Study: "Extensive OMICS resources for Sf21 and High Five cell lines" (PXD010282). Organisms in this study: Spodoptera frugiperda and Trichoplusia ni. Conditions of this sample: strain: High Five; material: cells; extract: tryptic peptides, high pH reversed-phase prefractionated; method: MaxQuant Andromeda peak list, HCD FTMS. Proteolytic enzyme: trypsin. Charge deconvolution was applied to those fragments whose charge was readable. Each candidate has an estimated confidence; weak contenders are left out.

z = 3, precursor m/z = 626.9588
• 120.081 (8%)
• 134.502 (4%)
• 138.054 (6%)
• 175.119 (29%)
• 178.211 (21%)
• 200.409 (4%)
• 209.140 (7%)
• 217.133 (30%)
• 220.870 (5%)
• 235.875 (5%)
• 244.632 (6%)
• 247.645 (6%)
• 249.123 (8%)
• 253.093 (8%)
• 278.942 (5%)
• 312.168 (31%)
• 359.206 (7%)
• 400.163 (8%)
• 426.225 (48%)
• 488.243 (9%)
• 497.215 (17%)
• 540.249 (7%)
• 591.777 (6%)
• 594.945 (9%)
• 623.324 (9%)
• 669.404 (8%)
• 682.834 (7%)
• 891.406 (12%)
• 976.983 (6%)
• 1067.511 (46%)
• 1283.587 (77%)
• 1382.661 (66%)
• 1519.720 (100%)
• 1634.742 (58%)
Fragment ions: 120.081 = imm F, 175.119 = y1, 217.133 = a2, 247.645 = y3(2+), 253.093 = internal DH, 312.168 = y4(2+), 400.163 = internal FDH, 426.225 = y6(2+), 497.215 = b4, 591.777 = y9(2+), 623.324 = y4, 682.834 = y11-18(2+), 891.406 = y14(2+), 1067.511 = y8, 1283.587 = y10, 1382.661 = y11, 1519.720 = y12, 1634.742 = y13
Top candidate: PFDHVTDTDIDEYRR
Estimated confidence: 0.99
Mods: none; Elemental formula: C81H119N23O29; Precursor error: +0.1 ppm; Bond coverage: 11 of 14; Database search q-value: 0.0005; Neutral mass: 1877.855 Da; Termini: one end was not made by the enzyme; Order not shown by the fragments: T8-D9, I10-D11, Y13-R14